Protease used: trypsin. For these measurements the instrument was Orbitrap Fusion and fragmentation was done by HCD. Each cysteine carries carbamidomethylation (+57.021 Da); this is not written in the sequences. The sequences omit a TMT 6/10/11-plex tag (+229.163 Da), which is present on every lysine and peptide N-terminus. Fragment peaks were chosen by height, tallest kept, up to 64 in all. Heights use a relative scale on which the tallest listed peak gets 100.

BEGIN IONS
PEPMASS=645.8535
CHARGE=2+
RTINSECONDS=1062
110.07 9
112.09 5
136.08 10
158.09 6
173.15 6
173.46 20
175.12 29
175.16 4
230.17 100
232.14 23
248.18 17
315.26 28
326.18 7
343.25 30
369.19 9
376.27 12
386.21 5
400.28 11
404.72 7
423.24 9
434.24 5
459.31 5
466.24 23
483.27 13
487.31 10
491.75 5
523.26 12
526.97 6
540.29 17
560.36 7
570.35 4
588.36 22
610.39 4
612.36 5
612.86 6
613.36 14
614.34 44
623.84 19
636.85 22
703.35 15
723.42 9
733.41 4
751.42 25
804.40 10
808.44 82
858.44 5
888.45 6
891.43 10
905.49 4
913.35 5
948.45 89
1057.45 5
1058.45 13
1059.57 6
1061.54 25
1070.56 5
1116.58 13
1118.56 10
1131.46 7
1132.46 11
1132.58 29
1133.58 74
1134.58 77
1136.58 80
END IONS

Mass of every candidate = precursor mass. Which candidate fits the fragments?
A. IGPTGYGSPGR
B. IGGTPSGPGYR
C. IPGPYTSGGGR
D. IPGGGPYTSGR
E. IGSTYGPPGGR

E

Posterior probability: 0.99
Identified fragments:
175.12	y1 +R
232.14	y2 +G
386.21	y4 +PG
483.27	y5 +P
540.29	y6 +G
703.35	y7 +Y
804.40	y8 +T
891.43	y9 +S
948.45	y10 +G
343.25	b1 +I
400.28	b2 +G
487.31	b3 +S
588.36	b4 +T
751.42	b5 +Y
808.44	b6 +G
905.49	b7 +P
1059.57	b9 +PG
1116.58	b10 +G
158.09	y1-NH3
369.19	y4-NH3
466.24	y5-NH3
523.26	y6-NH3
570.35	b4-H2O
733.41	b5-H2O
315.26	a1
459.31	a3
560.36	a4
723.42	a5
636.85	precursor-H2O 2+
112.09	immonium R-NH3
136.08	immonium Y
230.17	tag ion